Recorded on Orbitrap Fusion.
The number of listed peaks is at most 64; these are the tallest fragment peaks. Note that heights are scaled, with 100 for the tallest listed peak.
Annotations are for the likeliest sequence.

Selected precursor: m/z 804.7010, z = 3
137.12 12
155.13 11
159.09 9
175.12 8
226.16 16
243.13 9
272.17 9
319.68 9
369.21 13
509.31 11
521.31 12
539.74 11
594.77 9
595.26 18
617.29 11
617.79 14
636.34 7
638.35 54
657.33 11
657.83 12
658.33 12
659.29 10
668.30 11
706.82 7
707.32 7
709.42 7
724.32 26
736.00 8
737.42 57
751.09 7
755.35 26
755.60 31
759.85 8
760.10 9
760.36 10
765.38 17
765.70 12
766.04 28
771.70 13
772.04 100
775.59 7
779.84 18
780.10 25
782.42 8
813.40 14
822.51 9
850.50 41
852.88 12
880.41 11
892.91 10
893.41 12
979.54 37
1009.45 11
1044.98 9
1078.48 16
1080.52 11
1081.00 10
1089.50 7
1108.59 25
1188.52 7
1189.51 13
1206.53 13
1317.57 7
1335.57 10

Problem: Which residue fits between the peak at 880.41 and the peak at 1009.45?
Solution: Gap 129.04: glutamate (E), residue mass 129.04.

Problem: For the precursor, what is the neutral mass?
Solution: 2411.081 Da, which is the difference m/z − 1.00728 multiplied by 3.

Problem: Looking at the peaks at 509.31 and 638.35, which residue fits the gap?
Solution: Observed difference: 129.04. Matching residue: glutamate (E). Residue mass: 129.04.

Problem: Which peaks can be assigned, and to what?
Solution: y1 = 155.13, y2 = 226.16, y4 = 521.31, y5 = 636.34, y6 = 765.38, y7 = 880.41, y8 = 1009.45, b4 = 509.31, b5 = 638.35, b5(2+) = 319.68, b6 = 737.42, b6(2+) = 369.21, b7 = 850.50, b8 = 979.54, b9 = 1108.59, y1-H2O = 137.12, y9-H3PO4 = 1078.48, y9-H3PO4(2+) = 539.74, y10-H3PO4 = 1206.53, y11-H3PO4 = 1335.57, y11-H3PO4(2+) = 668.30, b17-H3PO4(2+) = 1044.98, a6 = 709.42, a7 = 822.51, parent-H3PO4(3+) = 772.04, internal-LE = 243.13

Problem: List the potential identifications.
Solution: R(+10.01)TIQEVLEEQS(+79.97)EDEDR(+10.01)EAK(+8.01)
How sure: 99%

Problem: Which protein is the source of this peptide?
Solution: DNA ligase 1 (LIG1, P18858), residues 131 to 149.

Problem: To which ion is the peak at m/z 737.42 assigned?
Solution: The ion b6 gives the peak at m/z 737.42; it corresponds to the first 6 residues (RTIQEV), charge 1+.